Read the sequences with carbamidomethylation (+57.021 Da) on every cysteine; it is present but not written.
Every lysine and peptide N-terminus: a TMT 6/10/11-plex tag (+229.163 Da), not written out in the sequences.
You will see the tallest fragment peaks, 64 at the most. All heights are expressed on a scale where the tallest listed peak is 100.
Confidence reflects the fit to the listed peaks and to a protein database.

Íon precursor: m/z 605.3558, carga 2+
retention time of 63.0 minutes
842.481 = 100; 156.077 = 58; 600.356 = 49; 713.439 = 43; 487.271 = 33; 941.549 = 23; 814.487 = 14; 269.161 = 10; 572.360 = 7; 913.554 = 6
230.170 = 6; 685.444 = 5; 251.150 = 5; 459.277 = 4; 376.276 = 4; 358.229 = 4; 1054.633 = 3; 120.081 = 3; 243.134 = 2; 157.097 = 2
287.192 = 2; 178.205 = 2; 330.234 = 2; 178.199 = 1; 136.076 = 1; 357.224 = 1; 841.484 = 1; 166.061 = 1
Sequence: GAEILEVLH
Posterior probability: 99%
Modifications: only the fixed ones; Formula: C52[13C]4H93N12[15N]O16; Calculated monoisotopic mass: 1208.6968 Da; Intensity explained: 96%; Source protein: 26S proteasome non-ATPase regulatory subunit 6 (Psmd6, Q99JI4); Residues: 243-251; Neutral mass: 1208.697 Da; Specificity: one end was not made by the enzyme; Residues whose order the peaks leave open: none
Ions assigned: 842.481 b6; 156.077 y1; 600.356 b4; 713.439 b5; 487.271 b3; 941.549 b7; 814.487 a6; 269.161 y2; 572.360 a4; 913.554 a7; 230.170 tag ion; 685.444 a5; 251.150 y2-18; 459.277 a3; 358.229 b2; 1054.633 b8; 243.134 int. EI; 287.192 b1; 330.234 a2

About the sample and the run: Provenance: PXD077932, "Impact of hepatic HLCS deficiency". Origin (species): Mus musculus. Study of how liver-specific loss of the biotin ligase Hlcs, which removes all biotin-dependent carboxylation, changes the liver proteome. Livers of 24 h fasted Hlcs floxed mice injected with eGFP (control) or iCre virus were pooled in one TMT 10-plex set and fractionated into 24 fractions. Experimental condition: run type: fraction series; material: liver; genotype: Hlcs floxed; time: 24 h fasted; tmt mix: eGFP-injected control and iCre-injected Hlcs liver knockout; fraction: 13. Protease used: trypsin. Instrument: Orbitrap Fusion Lumos; fragmentation: HCD.